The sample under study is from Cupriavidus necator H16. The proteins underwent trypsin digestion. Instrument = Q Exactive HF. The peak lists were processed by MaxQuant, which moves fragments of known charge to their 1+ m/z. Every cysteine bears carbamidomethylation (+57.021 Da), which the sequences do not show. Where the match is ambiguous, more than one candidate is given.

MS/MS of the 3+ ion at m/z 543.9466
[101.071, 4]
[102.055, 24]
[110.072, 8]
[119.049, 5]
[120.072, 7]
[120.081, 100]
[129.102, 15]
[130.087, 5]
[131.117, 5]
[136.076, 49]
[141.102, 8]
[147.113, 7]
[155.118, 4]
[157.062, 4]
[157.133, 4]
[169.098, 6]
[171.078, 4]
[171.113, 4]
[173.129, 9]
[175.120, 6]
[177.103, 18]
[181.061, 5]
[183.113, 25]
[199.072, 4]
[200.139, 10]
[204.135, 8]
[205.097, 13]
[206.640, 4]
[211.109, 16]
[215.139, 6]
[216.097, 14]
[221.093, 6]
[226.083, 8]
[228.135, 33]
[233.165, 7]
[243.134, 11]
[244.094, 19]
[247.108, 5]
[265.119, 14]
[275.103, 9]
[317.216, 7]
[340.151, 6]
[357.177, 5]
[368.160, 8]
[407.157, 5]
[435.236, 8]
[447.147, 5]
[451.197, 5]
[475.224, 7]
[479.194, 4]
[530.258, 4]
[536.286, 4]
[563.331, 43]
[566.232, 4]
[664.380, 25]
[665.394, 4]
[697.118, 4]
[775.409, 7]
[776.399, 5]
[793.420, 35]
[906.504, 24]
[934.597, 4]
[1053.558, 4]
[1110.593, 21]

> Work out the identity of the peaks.
147.113	y1
563.331	y4
664.380	y5
793.420	y6
906.504	y7
1110.593	y9
228.135	b2
357.177	b3
129.102	y1-H2O
130.087	y1-NH3
775.409	y6-H2O
776.399	y6-NH3
211.109	b2-NH3
340.151	b3-NH3
200.139	a2
177.103	int GF-CO
205.097	int GF
215.139	int LE-CO
216.097	int NE-CO
221.093	int YG
226.083	int NE-H2O
243.134	int LE
244.094	int NE
368.160	int YGF
407.157	int NEY
102.055	E immonium
120.081	F immonium
136.076	Y immonium

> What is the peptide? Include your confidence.
LNEYGFLETPYRK, probability 0.99